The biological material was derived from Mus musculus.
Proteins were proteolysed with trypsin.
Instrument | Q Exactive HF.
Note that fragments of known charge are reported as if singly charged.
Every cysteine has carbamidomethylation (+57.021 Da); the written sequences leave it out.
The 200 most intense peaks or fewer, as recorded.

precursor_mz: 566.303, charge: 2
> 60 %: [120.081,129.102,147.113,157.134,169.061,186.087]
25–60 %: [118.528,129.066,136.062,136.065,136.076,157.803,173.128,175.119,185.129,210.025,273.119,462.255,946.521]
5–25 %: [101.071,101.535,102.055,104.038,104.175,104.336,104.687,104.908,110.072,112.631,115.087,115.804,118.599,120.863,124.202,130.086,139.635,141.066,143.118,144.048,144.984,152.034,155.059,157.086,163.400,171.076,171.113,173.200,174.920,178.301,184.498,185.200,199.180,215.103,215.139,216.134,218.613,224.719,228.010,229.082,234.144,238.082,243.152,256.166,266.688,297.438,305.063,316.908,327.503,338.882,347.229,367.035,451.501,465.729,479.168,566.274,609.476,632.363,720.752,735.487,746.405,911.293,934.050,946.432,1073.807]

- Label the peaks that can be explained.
  147.113: y1 +K
234.144: y2 +S
347.229: y3 +I
462.255: y4 +D
632.363: y6 +AV
746.405: y7 +N
946.521: y9 +SL
186.087: b2 +GQ
273.119: b3 +S
129.102: y1-H2O
130.086: y1-NH3
216.134: y2-H2O
169.061: b2-NH3
101.071: immonium Q

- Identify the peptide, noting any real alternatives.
  GQSLNAVDISK
ID confidence: very strong, 99%

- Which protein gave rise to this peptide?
  FERM, RhoGEF and pleckstrin domain protein 2 (Farp2, D3Z4C0), residues 489 to 499.

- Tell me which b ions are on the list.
  b2 and b3.